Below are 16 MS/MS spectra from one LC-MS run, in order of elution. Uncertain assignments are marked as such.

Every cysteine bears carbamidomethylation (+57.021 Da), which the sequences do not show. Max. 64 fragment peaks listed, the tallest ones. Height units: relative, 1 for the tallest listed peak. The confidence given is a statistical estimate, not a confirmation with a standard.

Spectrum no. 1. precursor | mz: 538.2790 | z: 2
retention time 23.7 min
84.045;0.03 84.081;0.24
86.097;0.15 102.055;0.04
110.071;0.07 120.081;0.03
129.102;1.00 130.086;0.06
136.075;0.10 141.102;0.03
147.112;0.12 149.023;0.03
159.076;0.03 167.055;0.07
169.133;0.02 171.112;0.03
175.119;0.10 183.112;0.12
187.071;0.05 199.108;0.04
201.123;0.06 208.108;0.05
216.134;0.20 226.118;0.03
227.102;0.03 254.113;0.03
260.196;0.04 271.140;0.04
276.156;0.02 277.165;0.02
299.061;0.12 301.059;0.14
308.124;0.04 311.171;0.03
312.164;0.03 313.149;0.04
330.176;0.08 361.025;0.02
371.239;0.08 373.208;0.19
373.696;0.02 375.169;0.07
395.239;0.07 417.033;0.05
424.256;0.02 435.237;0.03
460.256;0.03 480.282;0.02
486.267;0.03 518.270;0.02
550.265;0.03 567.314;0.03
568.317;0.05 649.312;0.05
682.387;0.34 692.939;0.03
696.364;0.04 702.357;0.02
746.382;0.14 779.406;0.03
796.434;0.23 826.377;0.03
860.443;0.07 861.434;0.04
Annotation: 84.081 (imm K-NH3) | 86.097 (imm L/I) | 175.119 (y1) | 199.108 (b2-NH3) | 216.134 (b2) | 312.164 (b3-H2O) | 313.149 (b3-NH3) | 330.176 (b3) | 371.239 (y3-CH4SO) | 373.696 (y6++) | 435.237 (y3) | 486.267 (y4-CH4SO) | 550.265 (y4) | 682.387 (y6-CH4SO) | 746.382 (y6) | 796.434 (y7-CH4SO)
What it could be: {"SKNPVDM(ox)LR": "secure"}
Monoisotopic mass: 1074.5492 Da | Protein's organism: Schistosoma mansoni | Order not fixed by the main ion series: S1-K2, P4-V5, M7-L8

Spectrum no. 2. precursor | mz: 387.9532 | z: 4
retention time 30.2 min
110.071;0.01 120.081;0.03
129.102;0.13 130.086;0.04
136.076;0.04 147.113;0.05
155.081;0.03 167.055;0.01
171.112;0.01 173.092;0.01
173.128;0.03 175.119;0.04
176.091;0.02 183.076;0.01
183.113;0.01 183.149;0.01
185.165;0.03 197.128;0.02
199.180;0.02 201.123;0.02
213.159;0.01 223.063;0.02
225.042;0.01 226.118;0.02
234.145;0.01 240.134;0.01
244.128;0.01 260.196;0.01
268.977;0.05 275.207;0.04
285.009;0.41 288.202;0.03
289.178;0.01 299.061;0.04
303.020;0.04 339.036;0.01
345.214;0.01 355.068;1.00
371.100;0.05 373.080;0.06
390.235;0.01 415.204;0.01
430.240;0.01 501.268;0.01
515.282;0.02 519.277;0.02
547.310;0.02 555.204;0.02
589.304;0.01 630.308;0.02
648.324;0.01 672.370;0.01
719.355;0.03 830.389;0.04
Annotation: 129.102 (y1-H2O) | 130.086 (y1-NH3) | 147.113 (y1) | 275.207 (y2) | 390.235 (y3) | 415.204 (y7-H2O++) | 501.268 (y4-H2O) | 519.277 (y4) | 589.304 (b5) | 630.308 (y5-H2O) | 648.324 (y5) | 719.355 (y6) | 830.389 (y7-NH3)
What it could be: {"MKEISLQAEEDKK": "probable"}
Monoisotopic mass: 1547.7865 Da | Order not fixed by the main ion series: M1-S5, L6-Q7

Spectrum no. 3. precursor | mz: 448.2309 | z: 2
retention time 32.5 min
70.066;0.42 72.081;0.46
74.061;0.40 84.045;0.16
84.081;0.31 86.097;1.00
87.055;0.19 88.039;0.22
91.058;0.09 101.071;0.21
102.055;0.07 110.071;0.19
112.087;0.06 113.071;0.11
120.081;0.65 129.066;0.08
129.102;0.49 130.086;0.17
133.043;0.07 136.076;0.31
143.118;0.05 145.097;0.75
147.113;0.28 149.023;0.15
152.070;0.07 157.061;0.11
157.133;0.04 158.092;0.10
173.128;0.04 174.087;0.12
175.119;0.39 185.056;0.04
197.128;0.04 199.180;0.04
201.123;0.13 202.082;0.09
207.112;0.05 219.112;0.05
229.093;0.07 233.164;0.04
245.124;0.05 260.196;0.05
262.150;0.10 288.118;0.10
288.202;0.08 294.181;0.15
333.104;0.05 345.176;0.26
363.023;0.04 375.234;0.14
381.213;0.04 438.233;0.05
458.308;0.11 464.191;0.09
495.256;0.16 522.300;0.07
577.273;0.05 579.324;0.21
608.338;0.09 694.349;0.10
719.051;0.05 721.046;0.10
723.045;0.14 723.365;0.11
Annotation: 74.061 (a1) | 84.081 (imm K-NH3) | 86.097 (imm L/I) | 88.039 (imm D) | 120.081 (imm F) | 129.102 (y1-H2O) | 130.086 (y1-NH3) | 145.097 (a2) | 147.113 (y1) | 202.082 (int(GGS)) | 288.118 (b3) | 294.181 (y2) | 381.213 (y3) | 438.233 (y4) | 495.256 (y5) | 608.338 (y6) | 723.365 (y7)
What it could be: {"TADLGGSFK": "secure"}
Monoisotopic mass: 894.4447 Da | Protein's organism: Schistosoma mansoni | Order not fixed by the main ion series: T1-A2

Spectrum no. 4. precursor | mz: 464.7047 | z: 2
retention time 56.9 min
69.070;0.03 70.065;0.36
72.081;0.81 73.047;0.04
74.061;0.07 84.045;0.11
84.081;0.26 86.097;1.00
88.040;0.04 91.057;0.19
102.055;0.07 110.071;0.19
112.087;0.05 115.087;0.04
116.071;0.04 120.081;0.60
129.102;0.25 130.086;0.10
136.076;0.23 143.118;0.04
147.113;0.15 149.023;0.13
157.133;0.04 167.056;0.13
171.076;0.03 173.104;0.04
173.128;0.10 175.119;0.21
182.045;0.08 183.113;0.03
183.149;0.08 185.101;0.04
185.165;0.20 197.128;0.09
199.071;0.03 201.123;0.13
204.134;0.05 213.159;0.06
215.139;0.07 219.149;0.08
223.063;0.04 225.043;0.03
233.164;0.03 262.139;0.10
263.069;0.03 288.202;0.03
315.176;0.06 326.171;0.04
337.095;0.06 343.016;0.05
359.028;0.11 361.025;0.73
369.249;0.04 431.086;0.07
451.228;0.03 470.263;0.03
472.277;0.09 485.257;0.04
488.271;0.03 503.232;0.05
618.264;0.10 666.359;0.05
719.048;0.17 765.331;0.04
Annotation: 72.081 (imm V) | 88.040 (imm D) | 112.087 (imm R-NH3) | 120.081 (imm F) | 175.119 (y1) | 219.149 (a2) | 618.264 (y5-CH4SO) | 765.331 (y6-CH4SO)
What it could be: {"VFDMM(ox)NR": "outside chance", "VFDM(ox)MNR": "outside chance"}
The fragments leave the site open.

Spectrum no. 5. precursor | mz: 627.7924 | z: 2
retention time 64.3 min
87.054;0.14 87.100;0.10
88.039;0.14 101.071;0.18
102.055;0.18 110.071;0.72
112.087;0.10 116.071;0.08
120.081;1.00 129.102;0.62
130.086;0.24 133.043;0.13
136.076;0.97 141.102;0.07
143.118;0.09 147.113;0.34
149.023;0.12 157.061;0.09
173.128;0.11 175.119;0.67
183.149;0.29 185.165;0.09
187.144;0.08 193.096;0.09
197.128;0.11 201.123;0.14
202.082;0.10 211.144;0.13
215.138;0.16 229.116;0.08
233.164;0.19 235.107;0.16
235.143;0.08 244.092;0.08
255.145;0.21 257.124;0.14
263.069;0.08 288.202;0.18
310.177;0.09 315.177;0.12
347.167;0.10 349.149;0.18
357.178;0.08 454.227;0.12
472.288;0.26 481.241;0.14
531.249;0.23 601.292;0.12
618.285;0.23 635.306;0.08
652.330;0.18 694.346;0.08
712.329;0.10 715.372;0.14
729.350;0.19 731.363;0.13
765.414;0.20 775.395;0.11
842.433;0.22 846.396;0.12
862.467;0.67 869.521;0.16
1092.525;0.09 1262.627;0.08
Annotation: 87.054 (a1) | 88.039 (imm D) | 101.071 (imm Q) | 102.055 (imm E) | 112.087 (imm R-NH3) | 120.081 (imm F) | 175.119 (y1) | 202.082 (b2) | 349.149 (b3) | 601.292 (y5-CH4SO) | 729.350 (y6-CH4SO) | 842.433 (y7-CH4SO)
What it could be: {"NSFLQVEM(ox)DR": "probable"}
Monoisotopic mass: 1253.5710 Da | Protein's organism: Schistosoma mansoni | Order not fixed by the main ion series: N1-S2, L4-D9

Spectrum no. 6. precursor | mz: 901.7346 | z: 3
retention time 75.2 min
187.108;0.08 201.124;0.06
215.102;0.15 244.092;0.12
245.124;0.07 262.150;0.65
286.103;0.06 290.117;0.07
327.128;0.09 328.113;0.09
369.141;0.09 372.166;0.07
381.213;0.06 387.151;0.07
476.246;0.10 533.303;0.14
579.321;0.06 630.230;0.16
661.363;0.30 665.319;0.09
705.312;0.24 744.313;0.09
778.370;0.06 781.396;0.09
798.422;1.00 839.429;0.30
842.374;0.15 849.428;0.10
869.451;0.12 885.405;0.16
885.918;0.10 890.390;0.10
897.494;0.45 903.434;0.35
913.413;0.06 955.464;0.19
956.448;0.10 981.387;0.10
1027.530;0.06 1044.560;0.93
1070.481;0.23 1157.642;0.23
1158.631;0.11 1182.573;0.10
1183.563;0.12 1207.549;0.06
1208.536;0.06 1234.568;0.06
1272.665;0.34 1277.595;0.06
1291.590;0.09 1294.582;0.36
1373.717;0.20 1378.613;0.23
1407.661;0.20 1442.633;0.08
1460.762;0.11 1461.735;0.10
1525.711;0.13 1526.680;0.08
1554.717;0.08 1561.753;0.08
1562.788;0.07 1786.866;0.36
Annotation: 187.108 (a2) | 215.102 (b2) | 245.124 (y2-NH3) | 262.150 (y2) | 372.166 (int(SHF)) | 476.246 (y4) | 705.312 (y6) | 842.374 (y7) | 955.464 (y8) | 1070.481 (y9) | 1207.549 (y10) | 1294.582 (y11) | 1407.661 (y12) | 1554.717 (y13)
What it could be: {"VDSTTYEESHFISHDIHNDVDSR": "secure"}
Monoisotopic mass: 2702.1845 Da | Protein's organism: Schistosoma mansoni | Order not fixed by the main ion series: V1-D2, S3-H10, N18-D19, V20-D21, S22-R23

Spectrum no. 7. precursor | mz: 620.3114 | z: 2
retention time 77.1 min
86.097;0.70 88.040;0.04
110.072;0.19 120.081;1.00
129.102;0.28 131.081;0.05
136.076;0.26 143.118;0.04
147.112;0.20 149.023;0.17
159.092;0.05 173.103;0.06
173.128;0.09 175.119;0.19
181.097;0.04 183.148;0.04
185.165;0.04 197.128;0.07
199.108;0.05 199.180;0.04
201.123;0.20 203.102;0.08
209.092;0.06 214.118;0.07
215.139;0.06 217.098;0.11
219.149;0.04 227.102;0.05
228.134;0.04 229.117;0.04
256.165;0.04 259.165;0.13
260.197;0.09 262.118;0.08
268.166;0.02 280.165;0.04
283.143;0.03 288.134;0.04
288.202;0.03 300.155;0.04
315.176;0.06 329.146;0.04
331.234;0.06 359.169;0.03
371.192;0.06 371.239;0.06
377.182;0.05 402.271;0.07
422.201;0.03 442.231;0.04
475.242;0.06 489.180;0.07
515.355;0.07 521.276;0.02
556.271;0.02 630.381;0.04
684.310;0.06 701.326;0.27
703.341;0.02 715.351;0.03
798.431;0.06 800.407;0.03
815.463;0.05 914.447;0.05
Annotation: 159.092 (imm W) | 175.119 (y1) | 199.108 (a2) | 209.092 (b2-H2O) | 227.102 (b2) | 422.201 (b4-H2O) | 475.242 (y3) | 521.276 (b5-H2O) | 684.310 (y5-NH3) | 701.326 (y5) | 800.407 (y6) | 914.447 (y7)
What it could be: {"EPVNVPEWNR": "probable"}
Monoisotopic mass: 1238.6044 Da | Protein's organism: Schistosoma mansoni | Order not fixed by the main ion series: E1-P2, P6-E7, W8-N9

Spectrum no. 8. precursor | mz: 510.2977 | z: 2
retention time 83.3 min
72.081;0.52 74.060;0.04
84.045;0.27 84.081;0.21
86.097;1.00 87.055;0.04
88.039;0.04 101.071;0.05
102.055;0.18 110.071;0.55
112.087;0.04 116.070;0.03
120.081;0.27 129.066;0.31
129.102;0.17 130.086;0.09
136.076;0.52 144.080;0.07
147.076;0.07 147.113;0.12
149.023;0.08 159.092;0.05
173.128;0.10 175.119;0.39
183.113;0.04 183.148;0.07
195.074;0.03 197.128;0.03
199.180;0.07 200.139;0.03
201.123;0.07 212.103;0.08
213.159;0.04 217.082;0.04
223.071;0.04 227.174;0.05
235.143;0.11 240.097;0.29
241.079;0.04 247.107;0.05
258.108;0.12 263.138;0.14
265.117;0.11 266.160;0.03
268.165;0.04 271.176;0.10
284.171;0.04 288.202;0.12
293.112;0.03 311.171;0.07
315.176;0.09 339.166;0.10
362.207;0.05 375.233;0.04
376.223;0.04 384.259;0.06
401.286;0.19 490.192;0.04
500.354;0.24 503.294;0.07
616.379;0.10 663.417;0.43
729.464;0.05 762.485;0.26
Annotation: 72.081 (imm V) | 84.045 (imm E-H2O) | 86.097 (imm L/I) | 101.071 (imm Q) | 102.055 (a1) | 112.087 (imm R-NH3) | 136.076 (imm Y) | 175.119 (y1) | 199.180 (int(LL-CO)) | 213.159 (int(VL)) | 227.174 (int(LL)) | 235.143 (int(VY-CO)) | 240.097 (b2-H2O) | 241.079 (b2-NH3) | 258.108 (b2) | 263.138 (int(VY)) | 271.176 (y2-NH3) | 288.202 (y2) | 339.166 (b3-H2O) | 362.207 (int(VYV)) | 376.223 (int(YVL)) | 384.259 (y3-NH3) | 401.286 (y3) | 500.354 (y4) | 663.417 (y5) | 762.485 (y6)
What it could be: {"EQVYVLLR": "secure"}
Monoisotopic mass: 1018.5811 Da | Protein's organism: Schistosoma mansoni | Order not fixed by the main ion series: E1-Q2

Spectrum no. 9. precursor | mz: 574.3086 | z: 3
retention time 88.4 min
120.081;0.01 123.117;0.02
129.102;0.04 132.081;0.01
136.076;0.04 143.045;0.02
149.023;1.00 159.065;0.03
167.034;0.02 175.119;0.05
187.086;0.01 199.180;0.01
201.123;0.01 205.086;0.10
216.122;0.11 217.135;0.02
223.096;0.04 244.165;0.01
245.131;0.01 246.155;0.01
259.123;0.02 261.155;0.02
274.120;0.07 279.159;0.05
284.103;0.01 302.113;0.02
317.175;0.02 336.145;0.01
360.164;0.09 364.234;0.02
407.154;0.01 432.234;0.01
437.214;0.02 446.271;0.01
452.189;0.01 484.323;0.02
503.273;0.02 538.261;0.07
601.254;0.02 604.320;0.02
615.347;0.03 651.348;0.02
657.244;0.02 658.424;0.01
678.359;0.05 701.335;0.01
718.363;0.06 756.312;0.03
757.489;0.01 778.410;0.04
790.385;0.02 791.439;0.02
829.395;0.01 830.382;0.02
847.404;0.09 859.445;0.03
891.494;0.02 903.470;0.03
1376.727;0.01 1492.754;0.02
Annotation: 129.102 (y1-H2O) | 136.076 (imm Y) | 244.165 (y2) | 615.347 (y6) | 778.410 (y7) | 891.494 (y8)
What it could be: {"SAISEGATLLYGGEKPK": "probable"}
Monoisotopic mass: 1719.9043 Da | Protein's organism: Schistosoma mansoni | Order not fixed by the main ion series: S1-L9, G12-K15, P16-K17

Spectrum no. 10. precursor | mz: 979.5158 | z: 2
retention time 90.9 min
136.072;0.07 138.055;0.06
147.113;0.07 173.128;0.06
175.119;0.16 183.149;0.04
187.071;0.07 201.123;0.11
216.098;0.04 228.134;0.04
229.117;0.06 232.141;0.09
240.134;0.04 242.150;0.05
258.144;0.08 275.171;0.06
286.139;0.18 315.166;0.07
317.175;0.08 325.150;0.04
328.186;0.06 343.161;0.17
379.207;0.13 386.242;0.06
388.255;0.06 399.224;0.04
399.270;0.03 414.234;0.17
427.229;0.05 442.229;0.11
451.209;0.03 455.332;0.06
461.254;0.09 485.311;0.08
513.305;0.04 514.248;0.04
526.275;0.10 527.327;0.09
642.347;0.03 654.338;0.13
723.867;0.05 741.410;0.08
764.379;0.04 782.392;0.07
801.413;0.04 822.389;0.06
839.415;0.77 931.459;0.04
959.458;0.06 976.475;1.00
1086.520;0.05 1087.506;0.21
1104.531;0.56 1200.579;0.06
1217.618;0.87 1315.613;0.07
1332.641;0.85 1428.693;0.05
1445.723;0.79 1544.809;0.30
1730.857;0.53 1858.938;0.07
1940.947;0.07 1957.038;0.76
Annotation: 175.119 (y1) | 187.071 (int(GE)) | 201.123 (int(EV-CO)) | 229.117 (int(EV)) | 232.141 (y2) | 242.150 (int(LQ)) | 286.139 (int(GEV)) | 315.166 (int(KGE)) | 328.186 (int(VLD)) | 379.207 (y3) | 386.242 (a4) | 399.224 (int(GEVL)) | 414.234 (b4) | 485.311 (a5) | 513.305 (b5) | 526.275 (y4) | 654.338 (y5) | 741.410 (b7) | 764.379 (y13-NH3++) | 782.392 (y6) | 822.389 (y7-NH3) | 839.415 (y7) | 959.458 (y8-NH3) | 976.475 (y8) | 1087.506 (y9-NH3) | 1104.531 (y9) | 1200.579 (y10-NH3) | 1217.618 (y10) | 1315.613 (y11-NH3) | 1332.641 (y11) | 1428.693 (y12-NH3) | 1445.723 (y12) | 1544.809 (y13) | 1730.857 (y15) | 1858.938 (y16)
What it could be: {"VKGEVLDLQHGQQFFGR": "secure"}
Monoisotopic mass: 1957.0170 Da | Order not fixed by the main ion series: G3-E4

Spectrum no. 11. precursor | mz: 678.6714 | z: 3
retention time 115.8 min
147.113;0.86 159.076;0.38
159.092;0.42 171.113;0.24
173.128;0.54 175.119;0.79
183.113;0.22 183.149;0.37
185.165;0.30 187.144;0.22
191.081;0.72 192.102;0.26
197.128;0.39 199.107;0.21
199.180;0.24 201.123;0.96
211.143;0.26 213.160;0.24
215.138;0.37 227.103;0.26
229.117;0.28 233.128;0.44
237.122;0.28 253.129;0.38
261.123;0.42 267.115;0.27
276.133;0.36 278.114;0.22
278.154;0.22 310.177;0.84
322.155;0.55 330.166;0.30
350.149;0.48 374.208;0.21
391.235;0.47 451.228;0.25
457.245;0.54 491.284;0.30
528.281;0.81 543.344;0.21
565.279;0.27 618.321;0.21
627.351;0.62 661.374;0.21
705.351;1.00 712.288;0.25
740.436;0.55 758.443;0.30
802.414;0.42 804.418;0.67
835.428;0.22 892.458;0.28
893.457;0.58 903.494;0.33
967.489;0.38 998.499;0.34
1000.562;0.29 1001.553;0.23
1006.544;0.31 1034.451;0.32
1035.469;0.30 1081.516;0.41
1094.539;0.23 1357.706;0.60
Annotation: 147.113 (y1) | 159.076 (b2) | 278.154 (a3) | 310.177 (y2) | 374.208 (int(PYL)) | 457.245 (y3) | 528.281 (y4) | 627.351 (y5) | 740.436 (y6) | 903.494 (y7) | 1000.562 (y8) | 1034.451 (b9)
What it could be: {"SAFQQNKDDPYLVAFYK": "secure"}
Monoisotopic mass: 2032.9894 Da | Protein's organism: Schistosoma mansoni | Order not fixed by the main ion series: S1-A2, F3-D9

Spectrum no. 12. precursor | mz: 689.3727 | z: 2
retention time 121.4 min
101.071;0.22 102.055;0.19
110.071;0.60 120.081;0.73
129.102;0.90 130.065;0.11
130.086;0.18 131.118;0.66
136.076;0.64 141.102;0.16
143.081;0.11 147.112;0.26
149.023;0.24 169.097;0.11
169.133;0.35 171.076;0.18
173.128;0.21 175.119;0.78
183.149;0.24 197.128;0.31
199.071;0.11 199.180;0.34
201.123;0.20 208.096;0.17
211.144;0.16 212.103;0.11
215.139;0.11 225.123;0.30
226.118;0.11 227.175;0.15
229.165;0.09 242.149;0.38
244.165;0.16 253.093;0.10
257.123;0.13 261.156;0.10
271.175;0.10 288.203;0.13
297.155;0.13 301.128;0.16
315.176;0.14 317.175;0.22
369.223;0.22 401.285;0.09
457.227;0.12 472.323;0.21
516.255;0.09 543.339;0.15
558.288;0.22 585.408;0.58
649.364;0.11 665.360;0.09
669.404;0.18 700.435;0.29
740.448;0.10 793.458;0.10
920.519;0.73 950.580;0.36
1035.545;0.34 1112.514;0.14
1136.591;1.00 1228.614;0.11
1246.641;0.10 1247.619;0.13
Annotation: 101.071 (imm Q) | 136.076 (imm Y) | 175.119 (y1) | 225.123 (b2-NH3) | 242.149 (b2) | 271.175 (y2-NH3) | 288.203 (y2) | 401.285 (y3) | 472.323 (y4) | 585.408 (y5) | 700.435 (y6) | 920.519 (y8) | 1035.545 (y9) | 1136.591 (y10) | 1246.641 (y11-H2O) | 1247.619 (y11-NH3)
What it could be: {"LQTDGYDIALLR": "secure"}
Monoisotopic mass: 1376.7300 Da | Order not fixed by the main ion series: L1-Q2, G5-Y6

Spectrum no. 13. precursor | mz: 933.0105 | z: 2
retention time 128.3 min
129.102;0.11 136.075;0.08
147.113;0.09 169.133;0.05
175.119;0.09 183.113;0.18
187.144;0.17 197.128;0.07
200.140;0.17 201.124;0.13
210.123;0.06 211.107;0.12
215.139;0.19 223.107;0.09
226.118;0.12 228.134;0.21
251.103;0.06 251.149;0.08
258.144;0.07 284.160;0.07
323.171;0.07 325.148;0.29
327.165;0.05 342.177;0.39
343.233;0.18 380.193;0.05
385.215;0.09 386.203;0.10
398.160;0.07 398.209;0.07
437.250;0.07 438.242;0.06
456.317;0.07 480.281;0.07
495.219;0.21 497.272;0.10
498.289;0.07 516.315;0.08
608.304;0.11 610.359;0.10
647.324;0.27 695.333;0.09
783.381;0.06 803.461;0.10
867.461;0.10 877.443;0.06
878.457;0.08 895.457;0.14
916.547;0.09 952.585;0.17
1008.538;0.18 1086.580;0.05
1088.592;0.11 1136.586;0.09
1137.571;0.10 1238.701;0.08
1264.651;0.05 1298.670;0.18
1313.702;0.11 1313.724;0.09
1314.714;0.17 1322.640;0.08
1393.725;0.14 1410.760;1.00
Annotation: 129.102 (y1-H2O) | 147.113 (y1) | 183.113 (int(IS-H2O)) | 200.140 (a2) | 201.124 (int(IS)) | 210.123 (b2-H2O) | 211.107 (b2-NH3) | 226.118 (int(PQ)) | 228.134 (b2) | 258.144 (y2-NH3) | 323.171 (int(PPQ)) | 325.148 (b3-NH3) | 342.177 (b3) | 380.193 (int(PPQG)) | 386.203 (y3-NH3) | 437.250 (b4-H2O) | 495.219 (int(PPQGD)) | 516.315 (y4) | 608.304 (int(PPQGDI)) | 803.461 (y7) | 916.547 (y8) | 1088.592 (y10) | 1313.702 (y12) | 1314.714 (y12 isotope) | 1393.725 (y13-NH3) | 1410.760 (y13)
What it could be: {"QVNLPPQGDISSLIQQK": "secure"}
Monoisotopic mass: 1864.0054 Da | Protein's organism: Schistosoma mansoni | Order not fixed by the main ion series: Q1-V2, P6-Q7, G8-D9, S11-L13, I14-Q16

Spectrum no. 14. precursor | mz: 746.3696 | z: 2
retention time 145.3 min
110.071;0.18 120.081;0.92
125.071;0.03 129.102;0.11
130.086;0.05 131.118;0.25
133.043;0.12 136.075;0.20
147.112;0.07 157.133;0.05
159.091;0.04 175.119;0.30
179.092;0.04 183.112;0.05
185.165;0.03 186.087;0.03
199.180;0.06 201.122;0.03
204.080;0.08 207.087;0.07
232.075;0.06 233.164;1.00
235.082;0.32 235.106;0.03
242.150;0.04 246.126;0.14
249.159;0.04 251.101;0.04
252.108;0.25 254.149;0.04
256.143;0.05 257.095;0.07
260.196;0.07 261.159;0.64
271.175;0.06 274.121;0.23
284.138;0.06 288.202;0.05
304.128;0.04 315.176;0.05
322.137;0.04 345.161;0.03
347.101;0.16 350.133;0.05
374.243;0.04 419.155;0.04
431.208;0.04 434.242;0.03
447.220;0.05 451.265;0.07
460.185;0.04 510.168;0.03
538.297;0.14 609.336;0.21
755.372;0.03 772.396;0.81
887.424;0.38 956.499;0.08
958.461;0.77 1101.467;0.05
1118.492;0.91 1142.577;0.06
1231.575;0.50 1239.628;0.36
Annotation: 120.081 (imm F) | 133.043 (imm C(cam)) | 136.075 (imm Y) | 175.119 (y1) | 204.080 (int(CA-CO)) | 232.075 (int(CA)) | 233.164 (a2) | 235.106 (int(YA)) | 246.126 (int(LC-CO)) | 251.101 (int(SY)) | 261.159 (b2) | 271.175 (y2-NH3) | 274.121 (int(LC)) | 288.202 (y2) | 304.128 (int(YAS-H2O)) | 322.137 (int(YAS)) | 345.161 (int(LCA)) | 347.101 (int(CAD)) | 350.133 (int(ADY)) | 374.243 (b3) | 434.242 (y3-NH3) | 451.265 (y3) | 460.185 (int(LCAD)) | 510.168 (int(CADY)) | 538.297 (y4) | 609.336 (y5) | 755.372 (y6-NH3) | 772.396 (y6) | 887.424 (y7) | 958.461 (y8) | 1101.467 (y9-NH3) | 1118.492 (y9) | 1231.575 (y10)
What it could be: {"FLLCADYASYIR": "secure"}
Monoisotopic mass: 1490.7228 Da | Protein's organism: Schistosoma mansoni | Order not fixed by the main ion series: F1-L2

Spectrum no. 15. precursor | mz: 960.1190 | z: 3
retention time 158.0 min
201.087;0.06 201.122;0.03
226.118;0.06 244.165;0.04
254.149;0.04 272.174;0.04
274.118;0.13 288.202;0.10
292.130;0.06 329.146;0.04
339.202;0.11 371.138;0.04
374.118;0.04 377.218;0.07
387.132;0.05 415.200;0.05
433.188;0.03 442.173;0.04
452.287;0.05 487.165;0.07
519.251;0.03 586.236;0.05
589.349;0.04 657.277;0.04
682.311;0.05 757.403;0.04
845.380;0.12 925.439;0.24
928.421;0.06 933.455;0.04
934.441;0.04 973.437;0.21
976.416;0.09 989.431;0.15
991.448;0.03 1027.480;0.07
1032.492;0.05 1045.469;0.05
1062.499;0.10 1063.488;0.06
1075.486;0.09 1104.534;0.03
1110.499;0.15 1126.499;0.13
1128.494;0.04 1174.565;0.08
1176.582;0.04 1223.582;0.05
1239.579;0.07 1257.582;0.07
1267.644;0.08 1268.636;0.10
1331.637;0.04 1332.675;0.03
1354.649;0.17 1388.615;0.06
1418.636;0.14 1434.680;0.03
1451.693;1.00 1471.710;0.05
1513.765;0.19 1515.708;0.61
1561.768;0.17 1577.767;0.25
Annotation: 201.087 (b2) | 272.174 (y2) | 371.138 (b4-H2O) | 442.173 (b5-H2O) | 925.439 (y8-CH4SO) | 989.431 (y8) | 1062.499 (y9-CH4SO) | 1126.499 (y9) | 1174.565 (y19++) | 1239.579 (y10) | 1577.767 (y13)
What it could be: {"EAMGAAEQWLDVPQLIHPEEM(ox)TNPR": "probable"}
Monoisotopic mass: 2877.3426 Da | Order not fixed by the main ion series: E1-A2, M3-A6, E7-V12, P13-L15, P18-N23, P24-R25

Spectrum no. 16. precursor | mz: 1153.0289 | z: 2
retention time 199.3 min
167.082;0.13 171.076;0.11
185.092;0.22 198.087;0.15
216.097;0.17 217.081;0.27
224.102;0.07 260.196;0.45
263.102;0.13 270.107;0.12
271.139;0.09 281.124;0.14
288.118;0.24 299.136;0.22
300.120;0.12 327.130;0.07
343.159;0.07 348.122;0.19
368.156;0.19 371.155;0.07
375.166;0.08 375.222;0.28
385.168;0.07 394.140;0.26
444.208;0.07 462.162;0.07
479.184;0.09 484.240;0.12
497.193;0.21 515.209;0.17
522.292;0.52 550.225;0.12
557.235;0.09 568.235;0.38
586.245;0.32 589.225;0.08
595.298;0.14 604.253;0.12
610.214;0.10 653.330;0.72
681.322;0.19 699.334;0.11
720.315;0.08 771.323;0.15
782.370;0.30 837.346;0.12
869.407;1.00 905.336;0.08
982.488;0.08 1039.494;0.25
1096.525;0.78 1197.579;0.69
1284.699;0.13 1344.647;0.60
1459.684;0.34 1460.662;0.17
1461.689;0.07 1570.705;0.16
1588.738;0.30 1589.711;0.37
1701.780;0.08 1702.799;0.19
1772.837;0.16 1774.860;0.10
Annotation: 198.087 (b3-H2O) | 216.097 (b3) | 217.081 (int(SE)) | 260.196 (y2) | 263.102 (int(DF)) | 270.107 (int(SEA-H2O)) | 288.118 (int(SEA)) | 299.136 (b4-H2O) | 348.122 (int(SEM)) | 375.222 (y3) | 394.140 (int(MFD)) | 515.209 (b6-H2O) | 522.292 (y4) | 586.245 (b7-H2O) | 604.253 (b7) | 653.330 (y5) | 699.334 (b8-H2O) | 782.370 (y6) | 869.407 (y7) | 982.488 (y8) | 1039.494 (y9) | 1096.525 (y10) | 1197.579 (y11) | 1344.647 (y12) | 1459.684 (y13) | 1570.705 (y14-H2O) | 1588.738 (y14) | 1701.780 (y15) | 1772.837 (y16)
What it could be: {"GGTTSEALEDFTGGISEMFDLK": "secure"}
Monoisotopic mass: 2304.0468 Da | Order not fixed by the main ion series: G1-T3, T4-E6, L21-K22

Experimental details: The sample is from Schistosoma mansoni. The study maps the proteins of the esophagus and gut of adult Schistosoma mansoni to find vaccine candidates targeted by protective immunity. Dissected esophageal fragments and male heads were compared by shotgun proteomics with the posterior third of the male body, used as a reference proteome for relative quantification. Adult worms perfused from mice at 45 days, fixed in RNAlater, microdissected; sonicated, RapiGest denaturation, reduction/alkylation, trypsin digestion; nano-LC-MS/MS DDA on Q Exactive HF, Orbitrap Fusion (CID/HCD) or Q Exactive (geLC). Sample conditions: material: male head; time: adult, 45 days after mouse infection; sex: male. The protein sample was treated with trypsin for digestion.